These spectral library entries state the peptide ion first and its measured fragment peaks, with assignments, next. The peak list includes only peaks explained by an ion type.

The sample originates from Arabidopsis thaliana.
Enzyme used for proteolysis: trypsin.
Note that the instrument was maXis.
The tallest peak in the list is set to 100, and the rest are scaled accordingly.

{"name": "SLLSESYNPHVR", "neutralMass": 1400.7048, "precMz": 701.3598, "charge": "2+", "masses": [201.124,217.081,235.118,274.188,304.113,312.155,314.207,330.167,383.228,401.240,411.246,417.197,436.724,491.271,501.243,508.299,512.271,535.753,544.760,592.295,592.788,601.301,605.316,622.341,692.851,785.404,855.414,872.437,984.452,1001.478,1088.512,1183.583,1201.595], "heights": [3,2,2,6,3,6,10,2,7,7,6,5,2,3,4,66,4,2,6,3,2,11,4,22,3,29,4,65,2,39,100,4,33], "ann": ["b2","internal SE","internal PH","y2","internal SES","internal LSE-H2O","b3","internal LSE","b4-H2O","b4","y3","internal LSES","y7++","y4-NH3","y8++","y4","b5-H2O","y9-H2O++","y9++","y10-H2O++","y10-NH3++","y10++","y5-NH3","y5","precursor-NH3++","y6","y7-NH3","y7","y8-NH3","y8","y9","y10-H2O","y10"]}
P(correct): 0.99

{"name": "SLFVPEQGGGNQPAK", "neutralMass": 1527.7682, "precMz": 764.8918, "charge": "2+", "masses": [219.150,247.145,315.202,348.192,355.164,419.264,420.198,443.262,447.261,541.765,614.324,671.345,728.370,839.389,856.426,985.463,1082.522,1181.601], "heights": [8,3,4,60,6,11,3,3,8,35,13,5,11,17,4,4,100,9], "ann": ["internal FV-CO","internal FV","y3","b3","internal PEQ","a4","y9-NH3++","y4","b4","y11++","y6","y7","y8","y9-NH3","y9","y10","y11","y12"]}
P(correct): 0.99